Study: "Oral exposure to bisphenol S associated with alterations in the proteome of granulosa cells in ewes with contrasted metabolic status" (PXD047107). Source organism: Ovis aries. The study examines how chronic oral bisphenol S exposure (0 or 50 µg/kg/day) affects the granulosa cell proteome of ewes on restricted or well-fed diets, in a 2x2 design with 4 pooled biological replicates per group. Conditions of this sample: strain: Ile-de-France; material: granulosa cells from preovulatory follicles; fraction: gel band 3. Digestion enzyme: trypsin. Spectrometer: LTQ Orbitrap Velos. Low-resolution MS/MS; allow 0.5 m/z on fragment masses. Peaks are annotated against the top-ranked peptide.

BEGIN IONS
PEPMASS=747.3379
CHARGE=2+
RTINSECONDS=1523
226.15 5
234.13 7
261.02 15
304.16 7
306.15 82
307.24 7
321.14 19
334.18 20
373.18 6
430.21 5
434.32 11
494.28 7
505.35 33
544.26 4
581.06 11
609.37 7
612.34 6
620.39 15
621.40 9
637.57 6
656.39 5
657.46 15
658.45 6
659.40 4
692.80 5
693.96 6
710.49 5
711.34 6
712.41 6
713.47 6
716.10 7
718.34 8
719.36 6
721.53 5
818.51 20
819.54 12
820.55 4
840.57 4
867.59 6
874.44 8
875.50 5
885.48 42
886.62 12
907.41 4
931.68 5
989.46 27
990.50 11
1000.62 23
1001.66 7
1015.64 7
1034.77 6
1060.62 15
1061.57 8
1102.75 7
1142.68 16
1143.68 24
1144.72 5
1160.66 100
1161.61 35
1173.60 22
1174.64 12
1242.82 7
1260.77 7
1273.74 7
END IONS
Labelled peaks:
y2	234.13
y3	321.14
y4	434.32
y5	505.35
y6	620.39
y8	885.48
y9	1000.62
y10	1160.66
y10 2+	581.06
y11	1273.74
y11 2+	637.57
b2	334.18
b3	494.28
b4	609.37
b6	874.44
b7	989.46
b8	1060.62
b9	1173.60
y3-NH3	304.16
y8-H2O	867.59
a2	306.15
a5	718.34
b6 13C	875.50
y8 13C	886.62
b7 13C	990.50
y9 13C	1001.66
b8 13C	1061.57
y10 13C	1161.61
b9 13C	1174.64
Peptide candidates:
* (cam)-YIC(cam)DHQDALSSK: highly likely
Mods: carbamidomethylation on the N-terminus and carbamidomethylation on C3 | Formula: C62H96N18O23S | Monoisotopic mass: 1492.6616 Da | Error: -0.3 ppm | Backbone bonds with an ion: 9 of 11 | Observed mass: 1492.661 Da